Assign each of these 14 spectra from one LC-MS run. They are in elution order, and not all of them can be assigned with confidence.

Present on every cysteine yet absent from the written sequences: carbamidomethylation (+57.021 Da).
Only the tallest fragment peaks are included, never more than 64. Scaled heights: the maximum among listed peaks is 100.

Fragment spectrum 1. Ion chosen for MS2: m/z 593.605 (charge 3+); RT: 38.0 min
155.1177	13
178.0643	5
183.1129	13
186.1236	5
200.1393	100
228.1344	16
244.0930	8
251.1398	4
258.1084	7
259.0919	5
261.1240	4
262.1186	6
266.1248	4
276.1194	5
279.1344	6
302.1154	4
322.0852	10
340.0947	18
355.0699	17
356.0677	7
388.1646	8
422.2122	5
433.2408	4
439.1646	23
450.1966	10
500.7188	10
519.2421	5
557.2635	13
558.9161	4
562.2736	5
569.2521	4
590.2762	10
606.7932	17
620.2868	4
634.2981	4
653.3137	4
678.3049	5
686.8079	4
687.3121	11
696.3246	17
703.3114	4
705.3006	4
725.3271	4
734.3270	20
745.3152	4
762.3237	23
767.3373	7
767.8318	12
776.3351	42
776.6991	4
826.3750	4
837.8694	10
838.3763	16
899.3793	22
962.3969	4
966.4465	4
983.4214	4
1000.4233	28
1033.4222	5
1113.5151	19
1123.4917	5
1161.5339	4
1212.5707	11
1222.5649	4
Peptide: no peptide assigned

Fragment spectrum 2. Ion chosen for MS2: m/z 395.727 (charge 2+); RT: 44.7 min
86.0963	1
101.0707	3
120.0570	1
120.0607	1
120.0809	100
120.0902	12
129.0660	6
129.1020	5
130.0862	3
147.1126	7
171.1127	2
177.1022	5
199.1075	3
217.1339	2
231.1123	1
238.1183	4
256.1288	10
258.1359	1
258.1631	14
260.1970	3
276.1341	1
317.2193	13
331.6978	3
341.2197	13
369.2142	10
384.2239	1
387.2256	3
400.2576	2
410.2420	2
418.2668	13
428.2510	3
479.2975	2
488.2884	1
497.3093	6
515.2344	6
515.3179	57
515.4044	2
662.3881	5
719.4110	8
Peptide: AGFPTGLK - 99%
Marked peaks: 86.0963 -> immonium L/I | 101.0707 -> a2 | 120.0809 -> immonium F | 129.0660 -> b2 | 129.1020 -> y1-H2O | 130.0862 -> y1-NH3 | 147.1126 -> y1 | 171.1127 -> internal GL | 199.1075 -> internal PT | 238.1183 -> internal PTG-H2O | 256.1288 -> internal PTG | 258.1631 -> y5++ | 260.1970 -> y2 | 276.1341 -> b3 | 317.2193 -> y3 | 331.6978 -> y6++ | 369.2142 -> internal PTGL | 400.2576 -> y4-H2O | 418.2668 -> y4 | 497.3093 -> y5-H2O | 515.3179 -> y5 | 662.3881 -> y6 | 719.4110 -> y7

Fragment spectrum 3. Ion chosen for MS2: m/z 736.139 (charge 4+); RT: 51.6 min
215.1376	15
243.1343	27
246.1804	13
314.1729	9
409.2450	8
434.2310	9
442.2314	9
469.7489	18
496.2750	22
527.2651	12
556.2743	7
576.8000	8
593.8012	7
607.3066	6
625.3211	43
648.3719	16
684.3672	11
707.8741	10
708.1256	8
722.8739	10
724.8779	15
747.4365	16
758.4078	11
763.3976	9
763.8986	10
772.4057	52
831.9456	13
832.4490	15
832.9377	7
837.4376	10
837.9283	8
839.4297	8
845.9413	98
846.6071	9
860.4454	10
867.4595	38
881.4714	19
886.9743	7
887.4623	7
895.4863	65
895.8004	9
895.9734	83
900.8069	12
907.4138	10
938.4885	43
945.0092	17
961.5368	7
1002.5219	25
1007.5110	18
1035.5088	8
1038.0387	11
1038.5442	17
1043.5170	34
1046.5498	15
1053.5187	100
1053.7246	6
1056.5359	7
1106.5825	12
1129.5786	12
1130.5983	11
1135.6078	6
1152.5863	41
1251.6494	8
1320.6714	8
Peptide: IEAQNKPFDAKTSVFVAEPK(+114.04)ESYVK isolated at M+2 - 50% or IEAQNKPFDAK(+114.04)TSVFVAEPKESYVK isolated at M+2 - 40%
The fragments leave the site open.
Marked peaks, taking the likeliest candidate: 215.1376 -> a2 | 243.1343 -> b2 | 246.1804 -> y2 | 314.1729 -> b3 | 409.2450 -> y3 | 434.2310 -> y6++ | 442.2314 -> b4 | 496.2750 -> y4 | 556.2743 -> b5 | 607.3066 -> y5-H2O | 625.3211 -> y5 | 684.3672 -> b6 | 772.4057 -> b20+++ | 867.4595 -> y6 | 1043.5170 -> b9

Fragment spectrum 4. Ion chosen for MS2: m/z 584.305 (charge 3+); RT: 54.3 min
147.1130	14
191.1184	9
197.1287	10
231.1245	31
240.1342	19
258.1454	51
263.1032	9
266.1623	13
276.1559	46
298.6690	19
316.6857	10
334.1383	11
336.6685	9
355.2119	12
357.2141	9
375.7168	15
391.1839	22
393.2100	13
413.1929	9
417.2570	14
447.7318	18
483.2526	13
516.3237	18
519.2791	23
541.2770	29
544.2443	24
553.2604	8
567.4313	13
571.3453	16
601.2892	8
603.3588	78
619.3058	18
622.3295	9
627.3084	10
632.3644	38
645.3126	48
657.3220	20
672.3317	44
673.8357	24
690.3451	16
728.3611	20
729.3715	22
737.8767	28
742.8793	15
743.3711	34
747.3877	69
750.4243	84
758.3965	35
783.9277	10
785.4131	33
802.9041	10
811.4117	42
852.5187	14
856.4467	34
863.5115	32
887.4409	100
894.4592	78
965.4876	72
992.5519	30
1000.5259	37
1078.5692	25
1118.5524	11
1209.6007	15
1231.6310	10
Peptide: KHGAFMLAFDLKDEK isolated at M+1 - 99%
Marked peaks: 147.1130 -> y1 | 258.1454 -> y2-H2O | 263.1032 -> internal FD | 266.1623 -> b2 | 276.1559 -> y2 | 316.6857 -> y5++ | 334.1383 -> internal AFD | 336.6685 -> b6++ | 357.2141 -> internal DLK | 391.1839 -> y3 | 393.2100 -> b7++ | 413.1929 -> internal HGAF | 447.7318 -> y7++ | 483.2526 -> y8++ | 519.2791 -> y4 | 541.2770 -> y14+++ | 632.3644 -> y5 | 672.3317 -> b6 | 729.3715 -> y6-H2O | 737.8767 -> b13++ | 742.8793 -> y13++ | 747.3877 -> y6 | 785.4131 -> b7 | 802.9041 -> y14-NH3++ | 811.4117 -> y14++ | 856.4467 -> b8 | 894.4592 -> y7 | 965.4876 -> y8 | 1078.5692 -> y9 | 1118.5524 -> b10 | 1231.6310 -> b11

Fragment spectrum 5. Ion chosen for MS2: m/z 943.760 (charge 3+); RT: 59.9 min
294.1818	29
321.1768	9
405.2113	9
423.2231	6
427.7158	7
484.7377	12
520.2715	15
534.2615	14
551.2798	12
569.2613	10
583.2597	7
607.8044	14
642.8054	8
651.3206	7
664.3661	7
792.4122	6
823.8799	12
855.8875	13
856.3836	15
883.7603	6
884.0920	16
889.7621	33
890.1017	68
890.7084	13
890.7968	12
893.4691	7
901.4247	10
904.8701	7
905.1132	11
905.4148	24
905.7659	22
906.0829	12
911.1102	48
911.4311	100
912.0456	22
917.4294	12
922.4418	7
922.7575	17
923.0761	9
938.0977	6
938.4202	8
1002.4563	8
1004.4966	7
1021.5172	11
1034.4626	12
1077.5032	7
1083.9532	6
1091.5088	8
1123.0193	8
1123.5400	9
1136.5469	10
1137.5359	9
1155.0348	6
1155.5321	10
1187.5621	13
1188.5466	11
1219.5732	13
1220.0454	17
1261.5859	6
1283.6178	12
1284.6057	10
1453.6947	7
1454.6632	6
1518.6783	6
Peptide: RRAGAEGSS(+79.97)NVFSM(+15.99)FDQTQIQEFK - 65% or RRAGAEGS(+79.97)SNVFSM(+15.99)FDQTQIQEFK - 30%
The fragments leave the site open.
Marked peaks, taking the likeliest candidate: 294.1818 -> y2 | 321.1768 -> b6++ | 405.2113 -> y3-H2O | 423.2231 -> y3 | 427.7158 -> b9-H3PO4++ | 484.7377 -> b10-H3PO4++ | 534.2615 -> y4-NH3 | 551.2798 -> y4 | 583.2597 -> b11++ | 607.8044 -> b12-H3PO4++ | 651.3206 -> b13-H3PO4++ | 664.3661 -> y5 | 792.4122 -> y6 | 823.8799 -> y13-H2O++ | 855.8875 -> b16-H3PO4++ | 856.3836 -> b16-H3PO4++ M+1 | 893.4691 -> y7 | 904.8701 -> b16++ | 911.1102 -> parent-H3PO4+++ | 938.0977 -> parent-NH3+++ | 1004.4966 -> y8-NH3 | 1021.5172 -> y8 | 1034.4626 -> b19-H3PO4++ | 1136.5469 -> y9 | 1155.0348 -> b21-H3PO4++ | 1155.5321 -> b21-H3PO4++ M+1 | 1219.5732 -> b22-H3PO4++ | 1283.6178 -> y10 | 1453.6947 -> y12-CH4SO

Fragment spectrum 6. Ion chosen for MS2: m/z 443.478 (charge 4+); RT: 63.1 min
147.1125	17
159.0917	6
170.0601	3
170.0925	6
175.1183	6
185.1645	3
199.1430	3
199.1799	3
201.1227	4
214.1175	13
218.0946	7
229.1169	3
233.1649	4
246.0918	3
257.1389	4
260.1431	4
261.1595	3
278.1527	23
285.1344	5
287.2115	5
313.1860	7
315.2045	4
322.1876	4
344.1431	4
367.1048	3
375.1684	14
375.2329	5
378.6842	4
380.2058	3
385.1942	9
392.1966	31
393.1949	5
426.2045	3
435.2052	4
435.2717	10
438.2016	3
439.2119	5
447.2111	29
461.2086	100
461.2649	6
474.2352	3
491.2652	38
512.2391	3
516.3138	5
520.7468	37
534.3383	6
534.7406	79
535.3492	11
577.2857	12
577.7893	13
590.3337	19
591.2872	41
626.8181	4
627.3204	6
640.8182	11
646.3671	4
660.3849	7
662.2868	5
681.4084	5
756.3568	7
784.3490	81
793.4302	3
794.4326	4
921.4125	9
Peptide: (+27.99)-FREWHHFLVVNMK - 50%
Marked peaks: 147.1125 -> y1 | 159.0917 -> immonium W | 199.1430 -> internal VV | 214.1175 -> internal VN | 218.0946 -> internal NM-CO | 233.1649 -> internal FL-CO | 246.0918 -> internal NM | 257.1389 -> internal HF-CO | 260.1431 -> y2-H2O | 261.1595 -> internal FL | 278.1527 -> y2 | 285.1344 -> internal HF | 313.1860 -> internal VVN | 375.1684 -> y3-NH3 | 392.1966 -> y3 | 461.2086 -> b3 | 474.2352 -> y4-NH3 | 491.2652 -> y4 | 534.7406 -> b7++ | 590.3337 -> y5 | 591.2872 -> b8++ | 640.8182 -> b9++ | 756.3568 -> a5 | 784.3490 -> b5 | 921.4125 -> b6

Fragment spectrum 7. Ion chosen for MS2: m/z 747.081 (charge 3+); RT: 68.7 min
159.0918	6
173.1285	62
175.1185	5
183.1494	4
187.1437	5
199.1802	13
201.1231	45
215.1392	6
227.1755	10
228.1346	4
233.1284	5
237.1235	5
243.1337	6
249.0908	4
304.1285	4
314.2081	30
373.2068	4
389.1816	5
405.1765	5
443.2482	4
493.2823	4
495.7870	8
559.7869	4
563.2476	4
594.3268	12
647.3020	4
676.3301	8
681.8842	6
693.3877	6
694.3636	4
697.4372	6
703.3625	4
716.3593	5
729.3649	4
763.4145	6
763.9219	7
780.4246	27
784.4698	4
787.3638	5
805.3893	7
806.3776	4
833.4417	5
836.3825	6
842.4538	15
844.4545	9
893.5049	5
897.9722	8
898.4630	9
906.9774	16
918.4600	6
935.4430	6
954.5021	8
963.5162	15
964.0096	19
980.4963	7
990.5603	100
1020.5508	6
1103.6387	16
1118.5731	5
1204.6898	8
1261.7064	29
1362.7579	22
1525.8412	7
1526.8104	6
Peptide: SIILEGTYTGTLPISVTW(+31.99)KK - 90%
Marked peaks: 159.0918 -> immonium W | 173.1285 -> a2 | 187.1437 -> internal TL-CO | 199.1802 -> internal II-CO | 201.1231 -> b2 | 215.1392 -> internal TL | 227.1755 -> internal II | 243.1337 -> internal LE | 314.2081 -> b3 | 373.2068 -> internal TGTL | 493.2823 -> y3 | 495.7870 -> y8++ | 594.3268 -> y4 | 681.8842 -> y12++ | 693.3877 -> y5 | 716.3593 -> internal PISVTW(+31.99) | 763.4145 -> y13++ | 763.9219 -> y13++ M+1 | 780.4246 -> y6 | 833.4417 -> y15-H2O++ | 842.4538 -> y15++ | 893.5049 -> y7 | 897.9722 -> y16-H2O++ | 898.4630 -> y16-NH3++ | 906.9774 -> y16++ | 954.5021 -> y17-H2O++ | 963.5162 -> y17++ | 964.0096 -> y17++ M+1 | 990.5603 -> y8 | 1103.6387 -> y9 | 1118.5731 -> b11-H2O | 1204.6898 -> y10 | 1261.7064 -> y11 | 1362.7579 -> y12 | 1525.8412 -> y13

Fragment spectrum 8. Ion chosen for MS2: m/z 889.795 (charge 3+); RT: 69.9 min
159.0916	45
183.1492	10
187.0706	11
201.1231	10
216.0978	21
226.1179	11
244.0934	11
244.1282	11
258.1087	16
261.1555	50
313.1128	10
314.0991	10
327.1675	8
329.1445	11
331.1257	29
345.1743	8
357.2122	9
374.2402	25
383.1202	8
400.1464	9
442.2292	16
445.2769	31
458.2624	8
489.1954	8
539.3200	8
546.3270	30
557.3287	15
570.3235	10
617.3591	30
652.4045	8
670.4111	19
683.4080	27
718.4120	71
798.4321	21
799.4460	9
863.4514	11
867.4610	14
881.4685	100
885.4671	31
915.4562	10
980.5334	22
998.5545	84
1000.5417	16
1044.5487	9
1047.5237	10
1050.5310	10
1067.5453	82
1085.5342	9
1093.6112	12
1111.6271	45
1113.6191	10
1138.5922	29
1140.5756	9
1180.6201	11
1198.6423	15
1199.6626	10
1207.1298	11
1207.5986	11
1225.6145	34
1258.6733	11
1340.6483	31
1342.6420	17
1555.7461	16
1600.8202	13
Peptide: GEAALKIDSIISQDSAWYTATAINK isolated at M+1 - 99%
Marked peaks: 159.0916 -> immonium W | 187.0706 -> b2 | 201.1231 -> internal SI | 216.0978 -> internal SQ | 244.0934 -> internal QD | 244.1282 -> y2-NH3 | 258.1087 -> b3 | 261.1555 -> y2 | 313.1128 -> internal SQD-H2O | 329.1445 -> b4 | 331.1257 -> internal SQD | 345.1743 -> internal TATA | 357.2122 -> y3-NH3 | 374.2402 -> y3 | 442.2292 -> b5 | 445.2769 -> y4 | 546.3270 -> y5 | 570.3235 -> b6 | 617.3591 -> y6 | 683.4080 -> b7 | 718.4120 -> y7 | 798.4321 -> b8 | 863.4514 -> y8-H2O | 867.4610 -> b9-H2O | 881.4685 -> y8 | 885.4671 -> b9 | 980.5334 -> b10-H2O | 998.5545 -> b10 | 1050.5310 -> y9-NH3 | 1067.5453 -> y9 | 1093.6112 -> b11-H2O | 1111.6271 -> b11 | 1138.5922 -> y10 | 1207.5986 -> y11-H2O | 1225.6145 -> y11 | 1340.6483 -> y12 | 1555.7461 -> y14

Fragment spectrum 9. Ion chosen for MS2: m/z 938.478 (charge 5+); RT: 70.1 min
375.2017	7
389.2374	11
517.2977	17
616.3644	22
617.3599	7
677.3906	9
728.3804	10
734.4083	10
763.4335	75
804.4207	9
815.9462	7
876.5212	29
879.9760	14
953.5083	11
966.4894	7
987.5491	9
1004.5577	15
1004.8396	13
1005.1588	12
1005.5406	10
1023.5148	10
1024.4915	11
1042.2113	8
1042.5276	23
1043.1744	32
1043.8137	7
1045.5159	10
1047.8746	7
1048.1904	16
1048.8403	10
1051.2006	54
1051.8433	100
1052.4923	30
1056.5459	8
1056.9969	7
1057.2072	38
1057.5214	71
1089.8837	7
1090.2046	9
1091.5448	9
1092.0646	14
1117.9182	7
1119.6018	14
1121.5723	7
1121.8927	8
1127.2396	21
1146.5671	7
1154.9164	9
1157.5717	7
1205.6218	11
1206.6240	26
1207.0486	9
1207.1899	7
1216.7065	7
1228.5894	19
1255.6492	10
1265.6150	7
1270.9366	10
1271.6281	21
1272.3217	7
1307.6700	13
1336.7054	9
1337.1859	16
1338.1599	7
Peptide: SKRPPTHITVVHNYQFFELDVYHSDGTPLTSDQIFVQLEK isolated at M+2 - 98%
Marked peaks: 375.2017 -> internal FVQ | 389.2374 -> y3 | 517.2977 -> y4 | 616.3644 -> y5 | 677.3906 -> b12++ | 734.4083 -> b13++ | 763.4335 -> y6 | 815.9462 -> b14++ | 876.5212 -> y7 | 879.9760 -> b15++ | 953.5083 -> b16++ | 987.5491 -> y8-NH3 | 1004.5577 -> y8 | 1023.5148 -> b26+++ | 1057.2072 -> b27+++ | 1091.5448 -> b18++ | 1119.6018 -> y9 | 1127.2396 -> b29+++ | 1157.5717 -> y29+++ | 1205.6218 -> b20++ | 1206.6240 -> y10 | 1216.7065 -> b11 | 1270.9366 -> b33+++ | 1307.6700 -> y11 | 1336.7054 -> b22++

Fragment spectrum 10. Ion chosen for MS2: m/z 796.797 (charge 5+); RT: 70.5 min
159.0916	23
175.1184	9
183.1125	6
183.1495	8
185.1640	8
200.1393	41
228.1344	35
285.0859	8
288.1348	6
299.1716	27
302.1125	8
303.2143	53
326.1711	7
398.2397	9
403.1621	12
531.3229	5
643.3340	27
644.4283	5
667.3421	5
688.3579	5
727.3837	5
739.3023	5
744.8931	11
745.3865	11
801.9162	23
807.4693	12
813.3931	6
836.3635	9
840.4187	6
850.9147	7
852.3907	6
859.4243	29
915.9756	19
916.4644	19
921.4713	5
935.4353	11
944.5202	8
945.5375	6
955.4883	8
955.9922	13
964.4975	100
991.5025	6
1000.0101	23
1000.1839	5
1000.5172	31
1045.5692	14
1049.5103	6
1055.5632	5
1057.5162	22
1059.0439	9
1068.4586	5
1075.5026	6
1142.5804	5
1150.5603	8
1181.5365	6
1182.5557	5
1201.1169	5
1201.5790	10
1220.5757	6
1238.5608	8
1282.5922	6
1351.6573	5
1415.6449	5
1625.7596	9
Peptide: NLAVTDIKAESCYLTWDAPLDNGGSEITHYIIDKR isolated at M+1 - 99%
Marked peaks: 159.0916 -> immonium W | 175.1184 -> y1 | 200.1393 -> a2 | 228.1344 -> b2 | 288.1348 -> internal TW | 299.1716 -> b3 | 302.1125 -> internal WD | 303.2143 -> y2 | 326.1711 -> internal PLD | 398.2397 -> b4 | 403.1621 -> internal TWD | 531.3229 -> y4 | 643.3340 -> y17+++ | 744.8931 -> y13++ | 801.9162 -> y14++ | 807.4693 -> y6 | 840.4187 -> b15++ | 850.9147 -> y15-NH3++ | 859.4243 -> y15++ | 915.9756 -> y16++ | 944.5202 -> y7 | 955.4883 -> y17-H2O++ | 955.9922 -> y17-NH3++ | 964.4975 -> y17++ | 991.5025 -> y18-NH3++ | 1000.0101 -> y18++ | 1000.5172 -> y18++ M+1 | 1045.5692 -> y8 | 1055.5632 -> b10 | 1057.5162 -> y19++ | 1150.5603 -> y20++

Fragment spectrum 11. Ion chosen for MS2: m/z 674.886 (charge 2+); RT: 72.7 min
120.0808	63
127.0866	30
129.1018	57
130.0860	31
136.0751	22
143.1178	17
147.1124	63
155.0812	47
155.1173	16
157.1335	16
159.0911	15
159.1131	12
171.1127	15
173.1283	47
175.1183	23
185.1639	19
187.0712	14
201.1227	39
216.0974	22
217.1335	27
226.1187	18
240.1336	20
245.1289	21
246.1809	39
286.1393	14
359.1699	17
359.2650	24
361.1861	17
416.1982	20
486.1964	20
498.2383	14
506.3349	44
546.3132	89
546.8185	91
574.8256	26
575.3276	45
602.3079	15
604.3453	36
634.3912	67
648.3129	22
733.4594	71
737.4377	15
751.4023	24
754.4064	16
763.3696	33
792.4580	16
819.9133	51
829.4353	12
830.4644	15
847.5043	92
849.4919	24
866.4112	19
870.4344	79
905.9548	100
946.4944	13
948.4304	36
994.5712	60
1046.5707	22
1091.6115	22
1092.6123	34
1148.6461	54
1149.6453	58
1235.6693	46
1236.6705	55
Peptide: ISGPFNVQFLVK - 99%
Marked peaks: 120.0808 -> immonium F | 127.0866 -> internal GP-CO | 129.1018 -> y1-H2O | 130.0860 -> y1-NH3 | 147.1124 -> y1 | 155.0812 -> internal GP | 173.1283 -> a2 | 201.1227 -> b2 | 217.1335 -> internal PF-CO | 240.1336 -> b3-H2O | 245.1289 -> internal PF | 246.1809 -> y2 | 359.1699 -> internal PFN | 359.2650 -> y3 | 361.1861 -> internal FNV | 506.3349 -> y4 | 546.3132 -> y9++ | 546.8185 -> y9++ M+1 | 574.8256 -> y10++ | 634.3912 -> y5 | 733.4594 -> y6 | 847.5043 -> y7 | 994.5712 -> y8 | 1148.6461 -> y10 | 1149.6453 -> y10 M+1 | 1235.6693 -> y11 | 1236.6705 -> y11 M+1

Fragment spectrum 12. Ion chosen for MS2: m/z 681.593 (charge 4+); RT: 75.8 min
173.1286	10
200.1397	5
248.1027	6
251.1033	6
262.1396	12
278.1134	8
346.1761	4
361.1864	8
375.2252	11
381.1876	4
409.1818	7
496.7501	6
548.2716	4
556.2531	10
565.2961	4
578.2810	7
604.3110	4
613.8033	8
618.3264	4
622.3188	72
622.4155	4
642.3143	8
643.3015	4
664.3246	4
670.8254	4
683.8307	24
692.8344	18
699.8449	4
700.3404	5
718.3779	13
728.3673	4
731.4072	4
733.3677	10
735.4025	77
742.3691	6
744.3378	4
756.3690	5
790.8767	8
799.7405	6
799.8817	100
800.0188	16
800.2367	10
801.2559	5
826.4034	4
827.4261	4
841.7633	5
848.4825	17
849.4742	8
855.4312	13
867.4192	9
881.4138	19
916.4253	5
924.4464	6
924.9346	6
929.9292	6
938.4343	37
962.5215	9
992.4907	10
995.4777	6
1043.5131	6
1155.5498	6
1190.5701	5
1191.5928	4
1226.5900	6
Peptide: AEAHFSLVHYAGTVDYNIIGW(+3.99)LDK - 90%
Marked peaks: 248.1027 -> internal GW(+3.99) | 262.1396 -> y2 | 278.1134 -> internal YN | 361.1864 -> internal IGW(+3.99) | 375.2252 -> y3 | 381.1876 -> a4 | 409.1818 -> b4 | 496.7501 -> b9++ | 548.2716 -> y4-NH3 | 556.2531 -> b5 | 565.2961 -> y4 | 578.2810 -> b10++ | 604.3110 -> y5-H2O | 613.8033 -> b11++ | 622.3188 -> y5 | 642.3143 -> b12++ | 683.8307 -> b13-H2O++ | 692.8344 -> b13++ | 718.3779 -> y6-NH3 | 728.3673 -> a7 | 733.3677 -> b14-H2O++ | 735.4025 -> y6 | 742.3691 -> b14++ | 756.3690 -> b7 | 790.8767 -> b15-H2O++ | 799.8817 -> b15++ | 841.7633 -> y22+++ | 848.4825 -> y7 | 855.4312 -> b8 | 881.4138 -> b16++ | 929.9292 -> b17-NH3++ | 938.4343 -> b17++ | 962.5215 -> y8 | 992.4907 -> b9 | 1155.5498 -> b10 | 1226.5900 -> b11

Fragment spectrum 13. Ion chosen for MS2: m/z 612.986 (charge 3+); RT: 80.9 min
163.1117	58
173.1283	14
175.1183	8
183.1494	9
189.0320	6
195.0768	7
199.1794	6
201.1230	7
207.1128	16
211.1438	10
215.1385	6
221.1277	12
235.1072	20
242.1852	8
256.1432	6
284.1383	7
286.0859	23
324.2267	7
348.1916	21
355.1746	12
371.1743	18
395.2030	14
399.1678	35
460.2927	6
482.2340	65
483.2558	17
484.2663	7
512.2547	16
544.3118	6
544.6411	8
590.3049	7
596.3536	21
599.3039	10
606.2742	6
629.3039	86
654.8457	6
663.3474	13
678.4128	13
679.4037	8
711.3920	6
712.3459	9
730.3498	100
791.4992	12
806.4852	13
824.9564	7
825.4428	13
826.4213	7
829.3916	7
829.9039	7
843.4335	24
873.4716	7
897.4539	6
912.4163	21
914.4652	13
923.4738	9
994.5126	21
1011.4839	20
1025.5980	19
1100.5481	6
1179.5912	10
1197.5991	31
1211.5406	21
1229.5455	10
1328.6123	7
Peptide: (+27.99)-CPLLKPWALTFSYGR - 90%
Marked peaks: 175.1183 -> y1 | 183.1494 -> internal PL-CO | 189.0320 -> b1 | 207.1128 -> internal FS-CO | 211.1438 -> internal PL | 215.1385 -> internal LT | 235.1072 -> internal FS | 242.1852 -> internal LK | 256.1432 -> internal PW-CO | 284.1383 -> internal PW | 286.0859 -> b2 | 324.2267 -> internal PLL | 355.1746 -> internal PWA | 371.1743 -> a3 | 395.2030 -> y3 | 399.1678 -> b3 | 482.2340 -> y4 | 512.2547 -> b4 | 599.3039 -> y10++ | 629.3039 -> y5 | 663.3474 -> y11++ | 730.3498 -> y6 | 824.9564 -> y14++ | 843.4335 -> y7 | 914.4652 -> y8 | 923.4738 -> b7 | 994.5126 -> b8 | 1100.5481 -> y9 | 1179.5912 -> y10-H2O | 1197.5991 -> y10

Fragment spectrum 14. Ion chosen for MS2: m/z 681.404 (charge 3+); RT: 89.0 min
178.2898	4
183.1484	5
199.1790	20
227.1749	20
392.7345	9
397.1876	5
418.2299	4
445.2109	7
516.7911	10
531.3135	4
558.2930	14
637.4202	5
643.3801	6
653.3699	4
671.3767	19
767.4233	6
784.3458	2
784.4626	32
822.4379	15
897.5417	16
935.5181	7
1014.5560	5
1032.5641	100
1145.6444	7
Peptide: IILPSLM(+15.99)LLPLTW(+3.99)LSSPK - 80% or IILP(+15.99)SLMLLPLTW(+3.99)LSSPK - 5%
The fragments leave the site open.
Marked peaks, taking the likeliest candidate: 199.1790 -> a2 | 227.1749 -> b2 | 418.2299 -> y4 | 445.2109 -> internal PSLM(+15.99) | 516.7911 -> y9++ | 531.3135 -> y5 | 558.2930 -> internal PSLM(+15.99)L | 637.4202 -> b6 | 671.3767 -> internal PSLM(+15.99)LL | 784.4626 -> b7 | 822.4379 -> y7 | 897.5417 -> b8 | 935.5181 -> y8 | 1014.5560 -> y9-H2O | 1032.5641 -> y9 | 1145.6444 -> y10

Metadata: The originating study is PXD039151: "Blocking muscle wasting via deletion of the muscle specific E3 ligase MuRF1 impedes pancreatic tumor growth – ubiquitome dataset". This sample is of Mus musculus origin. Tibialis anterior muscles pooled per group (3-6 mice), proteins extracted and trypsin digested, diGly (K-ε-GG) peptides enriched with the PTMScan Ubiquitin Remnant Motif kit, LC-MS/MS on Orbitrap Fusion Lumos. The sample: material: tibialis anterior muscle (pooled); extract: diGly (K-ε-GG) ubiquitin remnant peptide enrichment. The proteins were cleaved with trypsin. Spectra from Orbitrap Fusion Lumos, fragmentation method HCD.